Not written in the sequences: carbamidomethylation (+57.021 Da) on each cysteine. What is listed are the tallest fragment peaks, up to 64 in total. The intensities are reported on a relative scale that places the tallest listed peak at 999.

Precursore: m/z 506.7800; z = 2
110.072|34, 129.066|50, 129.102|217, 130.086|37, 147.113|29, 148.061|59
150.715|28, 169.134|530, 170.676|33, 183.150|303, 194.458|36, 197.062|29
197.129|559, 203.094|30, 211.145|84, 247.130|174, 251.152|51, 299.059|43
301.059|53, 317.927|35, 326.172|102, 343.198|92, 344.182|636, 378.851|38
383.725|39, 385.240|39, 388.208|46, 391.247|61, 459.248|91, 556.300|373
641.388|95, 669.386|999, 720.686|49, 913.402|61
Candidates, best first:
* (ac)-DWIPALQK - 50%
* something unlisted - 50%
Measured neutral mass: 1011.545 Da
Assigned peaks: {"y1": 147.113, "y1-H2O": 129.102, "y1-NH3": 130.086}

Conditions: The sample was obtained from Homo sapiens. MS2 fragmentation method: HCD.